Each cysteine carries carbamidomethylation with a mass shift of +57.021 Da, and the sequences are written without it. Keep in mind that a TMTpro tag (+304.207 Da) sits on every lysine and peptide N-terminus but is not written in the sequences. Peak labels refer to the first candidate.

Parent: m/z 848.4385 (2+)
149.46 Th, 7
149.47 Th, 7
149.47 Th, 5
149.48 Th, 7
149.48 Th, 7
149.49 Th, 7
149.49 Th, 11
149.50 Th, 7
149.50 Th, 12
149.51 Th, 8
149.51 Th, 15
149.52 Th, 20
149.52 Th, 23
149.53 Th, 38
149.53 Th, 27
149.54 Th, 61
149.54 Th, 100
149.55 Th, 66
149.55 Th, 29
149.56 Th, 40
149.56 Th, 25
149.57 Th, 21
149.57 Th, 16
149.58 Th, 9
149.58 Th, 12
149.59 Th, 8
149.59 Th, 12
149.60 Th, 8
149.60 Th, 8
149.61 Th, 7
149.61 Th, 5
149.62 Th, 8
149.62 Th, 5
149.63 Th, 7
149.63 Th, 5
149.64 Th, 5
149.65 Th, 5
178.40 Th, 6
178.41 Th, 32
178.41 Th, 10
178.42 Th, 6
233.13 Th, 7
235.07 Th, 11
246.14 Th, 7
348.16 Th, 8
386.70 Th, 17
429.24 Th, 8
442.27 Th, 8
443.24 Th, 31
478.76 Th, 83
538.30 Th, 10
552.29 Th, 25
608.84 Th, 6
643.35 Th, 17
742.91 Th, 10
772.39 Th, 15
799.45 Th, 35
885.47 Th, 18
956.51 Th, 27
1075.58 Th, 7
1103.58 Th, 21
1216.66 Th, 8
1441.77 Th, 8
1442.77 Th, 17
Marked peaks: 246.14 y2 +LN; 442.27 b1 +H; 772.39 b4 +SQD; 885.47 b5 +L; 956.51 b6 +A; 478.76 b6 2+; 1103.58 b7 +F; 552.29 b7 2+; 1216.66 b8 +L; 608.84 b8 2+; 643.35 b9-H2O 2+; 1075.58 a7; 348.16 int. LSM[+15.9949]
Candidate: HSQDLAFLSM[+15.9949]LN
Confidence: near certain, 99%
Close rivals: none close
Theoretical neutral mass: 1694.8622 Da
Mass error: +0.1 ppm
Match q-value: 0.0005
Organism: Homo sapiens
Observed mass: 1694.862 Da

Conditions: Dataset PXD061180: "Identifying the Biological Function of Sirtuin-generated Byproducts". organism=Homo sapiens. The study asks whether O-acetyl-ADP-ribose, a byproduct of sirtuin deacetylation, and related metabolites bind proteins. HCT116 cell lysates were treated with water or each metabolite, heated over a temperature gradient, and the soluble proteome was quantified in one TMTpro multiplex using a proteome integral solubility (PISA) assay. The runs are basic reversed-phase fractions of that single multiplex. Sample details: strain: HCT116; material: cell lysate; extract: soluble fraction after 48-58 °C heat gradient; multiplexed treatments: water control, O-acetyl-ADP-ribose, ADP-ribose, nicotinamide, NAD, AMP (1 mM each). The digest was prepared with trypsin. Spectra were acquired by HCD fragmentation; the instrument was Orbitrap Fusion Lumos.